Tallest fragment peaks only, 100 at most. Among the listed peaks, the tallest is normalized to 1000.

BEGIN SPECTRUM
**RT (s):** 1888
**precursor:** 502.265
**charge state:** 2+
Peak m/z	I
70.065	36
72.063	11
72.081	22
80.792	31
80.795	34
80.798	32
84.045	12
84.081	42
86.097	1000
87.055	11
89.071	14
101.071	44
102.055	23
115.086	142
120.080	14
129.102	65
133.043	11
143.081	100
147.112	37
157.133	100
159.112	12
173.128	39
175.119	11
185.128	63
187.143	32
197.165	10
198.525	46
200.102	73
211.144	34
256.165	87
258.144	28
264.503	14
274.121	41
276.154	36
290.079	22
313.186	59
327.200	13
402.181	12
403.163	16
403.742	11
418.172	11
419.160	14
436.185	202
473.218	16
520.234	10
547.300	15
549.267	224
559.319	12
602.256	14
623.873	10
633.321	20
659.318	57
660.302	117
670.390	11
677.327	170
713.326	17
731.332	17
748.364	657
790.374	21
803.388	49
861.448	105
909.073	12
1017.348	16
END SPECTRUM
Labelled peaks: {"y1 +K": 147.112, "y2 +E": 276.154, "y3 +C[+57.0215]": 436.185, "y4 +L": 549.267, "y5 +Q": 677.327, "y6 +A": 748.364, "y7 +I": 861.448, "b2 +AA": 143.081, "b3 +I": 256.165, "b4 +A": 327.200, "y1-H2O": 129.102, "y2-H2O": 258.144, "y3-H2O": 418.172, "y3-NH3": 419.160, "y5-H2O": 659.318, "y5-NH3": 660.302, "y6-NH3": 731.332, "a2": 115.086, "AI-CO internal": 157.133, "AI internal": 185.128, "AQ internal": 200.102, "LC[+57.0215] internal": 274.121, "C[+57.0215]E internal": 290.079, "IAQ internal": 313.186, "QLC[+57.0215] internal": 402.181, "LC[+57.0215]E internal": 403.163, "AQLC[+57.0215] internal": 473.218, "E-H2O immonium": 84.045, "K-NH3 immonium": 84.081, "L/I immonium": 86.097, "Q immonium": 101.071, "E immonium": 102.055, "C(cam) immonium": 133.043}
Ranking:
  AAIAQLC[+57.0215]EK (99%)
Monoisotopic mass: 1002.5168 Da; Share of listed intensity explained: 85%; Source protein: Clathrin heavy chain (A0A3Q0KQD5); Protein's organism: Schistosoma mansoni; Observed mass: 1002.515 Da

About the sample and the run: The sample was taken from Schistosoma mansoni. Experimental condition: material: esophageal fragment of adult worm; time: adult, 45 days after mouse infection. Digestion: trypsin. Which instrument? Q Exactive HF.